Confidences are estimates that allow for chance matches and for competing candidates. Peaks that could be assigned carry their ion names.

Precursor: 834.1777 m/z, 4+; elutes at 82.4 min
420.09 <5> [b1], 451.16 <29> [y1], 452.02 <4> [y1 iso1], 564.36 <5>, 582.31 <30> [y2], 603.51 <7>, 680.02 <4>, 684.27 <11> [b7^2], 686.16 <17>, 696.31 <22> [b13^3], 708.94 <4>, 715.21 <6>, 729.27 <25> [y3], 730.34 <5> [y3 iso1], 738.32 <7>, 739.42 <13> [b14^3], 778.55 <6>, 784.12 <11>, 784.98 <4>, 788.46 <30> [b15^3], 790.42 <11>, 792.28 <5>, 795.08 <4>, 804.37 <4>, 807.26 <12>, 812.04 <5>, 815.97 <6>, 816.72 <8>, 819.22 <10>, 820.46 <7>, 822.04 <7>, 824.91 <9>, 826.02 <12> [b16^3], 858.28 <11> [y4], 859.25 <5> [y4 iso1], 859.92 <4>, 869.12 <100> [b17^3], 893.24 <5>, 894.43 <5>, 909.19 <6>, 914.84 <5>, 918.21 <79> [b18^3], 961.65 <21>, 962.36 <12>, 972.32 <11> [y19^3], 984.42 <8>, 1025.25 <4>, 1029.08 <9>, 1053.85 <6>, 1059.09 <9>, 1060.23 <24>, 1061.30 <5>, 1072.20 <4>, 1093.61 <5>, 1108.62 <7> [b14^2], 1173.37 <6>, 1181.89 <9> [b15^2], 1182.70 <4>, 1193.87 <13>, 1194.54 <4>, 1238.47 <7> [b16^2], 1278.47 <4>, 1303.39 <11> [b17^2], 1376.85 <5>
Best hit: [TMTpro]-DGDK[TMTpro]NNDGRIDYDEFLEFMK[TMTpro] [99%]
Modified residues: a TMTpro tag on the N-terminus, a TMTpro tag on K4 and a TMTpro tag on K20
Error: +0.4 ppm
Explained intensity: 57%
Neutral mass: 3332.682 Da

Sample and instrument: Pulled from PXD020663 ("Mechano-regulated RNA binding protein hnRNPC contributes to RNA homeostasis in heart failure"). The sample is from Homo sapiens. The proteins had been digested by trypsin. Instrument: Orbitrap Fusion Lumos (fragmentation by CID). The fragment scans are low resolution (about ±0.5 m/z).